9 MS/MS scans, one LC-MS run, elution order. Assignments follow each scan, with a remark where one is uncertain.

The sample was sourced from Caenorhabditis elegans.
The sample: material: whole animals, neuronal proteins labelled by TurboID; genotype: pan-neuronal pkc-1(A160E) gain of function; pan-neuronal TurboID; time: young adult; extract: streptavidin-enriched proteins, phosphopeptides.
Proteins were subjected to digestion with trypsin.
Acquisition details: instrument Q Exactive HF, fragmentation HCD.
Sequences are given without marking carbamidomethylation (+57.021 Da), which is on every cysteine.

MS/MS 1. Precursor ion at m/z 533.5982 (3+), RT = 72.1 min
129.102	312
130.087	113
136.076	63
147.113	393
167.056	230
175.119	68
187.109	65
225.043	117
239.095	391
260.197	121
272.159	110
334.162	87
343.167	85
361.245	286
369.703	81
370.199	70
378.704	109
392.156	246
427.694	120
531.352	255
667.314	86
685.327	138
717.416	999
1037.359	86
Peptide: RKS(ph)SEDVGEGITLK
Estimated confidence: 0.45
Next best: RKSS(ph)EDVGEGITLK (confidence 0.45)
Peak assignments for the leading candidate:
129.102 y(1)-H2O
130.087 y(1)-NH3
147.113 y(1)
260.197 y(2)
272.159 int GIT
343.167 b(6)-H3PO4++
361.245 y(3)
392.156 b(6)++
531.352 y(5)
685.327 b(6)-H3PO4
717.416 y(7)

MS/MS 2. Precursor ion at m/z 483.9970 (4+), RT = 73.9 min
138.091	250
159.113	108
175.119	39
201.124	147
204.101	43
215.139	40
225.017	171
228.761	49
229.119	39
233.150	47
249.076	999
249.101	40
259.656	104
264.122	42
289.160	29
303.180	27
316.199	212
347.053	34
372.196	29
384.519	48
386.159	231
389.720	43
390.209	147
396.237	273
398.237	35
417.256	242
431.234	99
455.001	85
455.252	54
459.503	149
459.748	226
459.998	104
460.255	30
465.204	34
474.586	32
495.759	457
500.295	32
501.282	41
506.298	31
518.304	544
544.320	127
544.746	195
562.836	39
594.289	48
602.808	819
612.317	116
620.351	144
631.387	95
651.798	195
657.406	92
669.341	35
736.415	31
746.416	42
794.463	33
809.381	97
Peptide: RGLS(ph)PERPDVDLTNRK
Estimated confidence: 0.90
Next best: none
Precursor error: +0.5 ppm
Share of listed intensity explained: 50%
Peak assignments:
201.124 int DL-CO
215.139 int LT
229.119 int DL
259.656 y(4)++
316.199 y(5)++
372.196 int TNR
389.720 b(7)-H3PO4++
396.237 b(4)-H3PO4
417.256 y(3)
459.503 prec-H3PO4++++
495.759 b(9)-H3PO4++
500.295 y(4)-H2O
501.282 y(4)-NH3
518.304 y(4)
544.746 b(9)++
594.289 b(10)++
602.808 b(11)-H3PO4++
631.387 y(5)
651.798 b(11)++
746.416 y(6)

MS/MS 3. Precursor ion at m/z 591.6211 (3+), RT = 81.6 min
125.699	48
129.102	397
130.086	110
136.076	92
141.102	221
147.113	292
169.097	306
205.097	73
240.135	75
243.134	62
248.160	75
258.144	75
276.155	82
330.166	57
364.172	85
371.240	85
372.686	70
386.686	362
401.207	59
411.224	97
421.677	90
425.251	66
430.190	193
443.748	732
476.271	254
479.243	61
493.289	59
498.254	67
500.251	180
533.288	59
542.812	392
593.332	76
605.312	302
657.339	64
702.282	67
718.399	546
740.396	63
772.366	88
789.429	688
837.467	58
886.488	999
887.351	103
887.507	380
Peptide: KKS(ph)YDNAPALESLEK
Estimated confidence: 0.55
Next best: KKSY(ph)DNAPALESLEK (confidence 0.40)
Peak assignments for the leading candidate:
129.102 b(2)++
130.086 y(1)-NH3
136.076 imm. Y
141.102 int AP-CO
147.113 y(1)
169.097 int AP
240.135 int APA
243.134 int LE
258.144 y(2)-H2O
276.155 y(2)
330.166 int LES
411.224 int PALE
443.748 y(8)++
476.271 y(4)
479.243 b(9)-H3PO4++
498.254 int PALES
605.312 y(5)
702.282 b(5)
718.399 y(6)
789.429 y(7)
886.488 y(8)

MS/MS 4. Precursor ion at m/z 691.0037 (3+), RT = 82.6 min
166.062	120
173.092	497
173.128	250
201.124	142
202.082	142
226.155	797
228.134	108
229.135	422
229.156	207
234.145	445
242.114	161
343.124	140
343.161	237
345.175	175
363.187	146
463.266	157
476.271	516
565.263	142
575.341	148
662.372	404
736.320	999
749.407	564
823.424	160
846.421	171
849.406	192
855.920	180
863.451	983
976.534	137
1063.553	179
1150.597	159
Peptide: ATSTPKS(ph)PASSLNSSVLESK
Estimated confidence: 0.85
Next best: ATS(ph)TPKSPASSLNSSVLESK (confidence 0.05)
Precursor error: +0.5 ppm
Share of listed intensity explained: 74%
Peak assignments for the leading candidate:
173.092 b(2)
173.128 int SL-CO
201.124 int SL
202.082 int NS
226.155 int PK
228.134 int LN
234.145 y(2)
242.114 b(3)-H2O
343.161 b(4)-H2O
345.175 y(3)-H2O
363.187 y(3)
476.271 y(4)
575.341 y(5)
662.372 y(6)
749.407 y(7)
823.424 b(9)-H3PO4
846.421 y(8)-NH3
855.920 y(16)++
863.451 y(8)
976.534 y(9)
1063.553 y(10)
1150.597 y(11)

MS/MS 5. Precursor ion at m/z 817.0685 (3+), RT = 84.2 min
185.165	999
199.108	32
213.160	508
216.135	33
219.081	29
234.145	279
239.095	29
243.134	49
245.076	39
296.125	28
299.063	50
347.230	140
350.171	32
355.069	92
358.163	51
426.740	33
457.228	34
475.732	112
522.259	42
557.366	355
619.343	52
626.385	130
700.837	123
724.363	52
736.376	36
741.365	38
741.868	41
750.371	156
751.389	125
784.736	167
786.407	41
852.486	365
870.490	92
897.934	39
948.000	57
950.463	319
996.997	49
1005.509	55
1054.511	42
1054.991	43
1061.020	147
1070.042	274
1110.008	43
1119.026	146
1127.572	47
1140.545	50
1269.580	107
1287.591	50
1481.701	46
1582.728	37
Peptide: VLEDYEEHKEKVPES(ph)PLLSK
Estimated confidence: 0.99
Next best: none
Precursor error: +0.5 ppm
Share of listed intensity explained: 78%
Peak assignments:
185.165 a(2)
213.160 b(2)
216.135 y(2)-H2O
234.145 y(2)
243.134 int LE
245.076 int ED
347.230 y(3)
358.163 int LED
426.740 y(8)-H3PO4++
457.228 b(4)
475.732 y(8)++
557.366 y(5)
626.385 y(6)-H3PO4
700.837 b(11)++
724.363 y(6)
741.365 b(12)-H2O++
741.868 b(12)-NH3++
750.371 b(12)++
786.407 y(13)++
852.486 y(8)-H3PO4
897.934 b(15)-H3PO4++
948.000 y(16)-H3PO4++
950.463 y(8)
996.997 y(16)++
1005.509 y(17)-H3PO4++
1054.511 y(17)++
1070.042 y(18)-H3PO4++
1110.008 y(18)-H2O++
1119.026 y(18)++

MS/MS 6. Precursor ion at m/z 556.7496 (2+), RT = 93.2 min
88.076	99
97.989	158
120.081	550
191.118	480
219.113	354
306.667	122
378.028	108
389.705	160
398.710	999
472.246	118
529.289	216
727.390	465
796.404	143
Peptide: AFS(ph)PTPAWR
Estimated confidence: 0.99
Next best: none
Precursor error: -0.5 ppm
Share of listed intensity explained: 87%
Peak assignments:
120.081 imm. F
191.118 a(2)
219.113 b(2)
306.667 y(5)-H2O++
398.710 y(7)-H3PO4++
472.246 y(8)-H3PO4++
529.289 y(4)
727.390 y(6)
796.404 y(7)-H3PO4

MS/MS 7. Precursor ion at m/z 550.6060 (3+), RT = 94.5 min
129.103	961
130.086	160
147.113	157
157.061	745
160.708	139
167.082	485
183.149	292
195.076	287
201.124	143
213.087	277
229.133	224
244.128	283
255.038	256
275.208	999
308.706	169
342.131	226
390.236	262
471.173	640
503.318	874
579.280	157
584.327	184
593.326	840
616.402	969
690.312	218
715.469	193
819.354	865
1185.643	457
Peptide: SS(ph)PLPDEEVLLDKK
Estimated confidence: 0.85
Next best: S(ph)SPLPDEEVLLDKK (confidence 0.15)
Precursor error: +0.1 ppm
Share of listed intensity explained: 75%
Peak assignments for the leading candidate:
129.103 y(1)-H2O
130.086 y(1)-NH3
147.113 y(1)
157.061 b(2)-H3PO4
213.087 int PD
244.128 int DK
255.038 b(2)
275.208 y(2)
308.706 y(5)++
342.131 int PDE
390.236 y(3)
471.173 int PDEE
503.318 y(4)
579.280 b(6)-H3PO4
593.326 y(10)++
616.402 y(5)
715.469 y(6)
1185.643 y(10)

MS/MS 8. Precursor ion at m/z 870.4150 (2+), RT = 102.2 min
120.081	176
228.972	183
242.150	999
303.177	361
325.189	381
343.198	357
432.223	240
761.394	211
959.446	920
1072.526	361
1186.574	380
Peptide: LQTLNLT(ph)DSELEQR
Estimated confidence: 0.90
Next best: LQTLNLTDS(ph)ELEQR (confidence 0.05)
Precursor error: +0.9 ppm
Share of listed intensity explained: 88%
Peak assignments for the leading candidate:
242.150 b(2)
303.177 y(2)
325.189 b(3)-H2O
343.198 b(3)
432.223 y(3)
959.446 y(8)-H3PO4
1072.526 y(9)-H3PO4
1186.574 y(10)-H3PO4

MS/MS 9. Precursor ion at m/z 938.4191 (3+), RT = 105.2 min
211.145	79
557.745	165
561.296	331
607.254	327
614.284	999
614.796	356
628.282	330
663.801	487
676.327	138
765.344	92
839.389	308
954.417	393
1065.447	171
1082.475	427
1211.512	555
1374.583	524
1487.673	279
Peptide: IPLCEQHS(ph)PLALYEQDYDTQGQK
Estimated confidence: 0.90
Next best: none
Precursor error: -2.2 ppm
Share of listed intensity explained: 67%
Peak assignments:
211.145 b(2)
561.296 y(5)
628.282 b(10)++
663.801 b(11)++
676.327 y(6)
839.389 y(7)
954.417 y(8)
1065.447 y(9)-NH3
1082.475 y(9)
1211.512 y(10)
1374.583 y(11)
1487.673 y(12)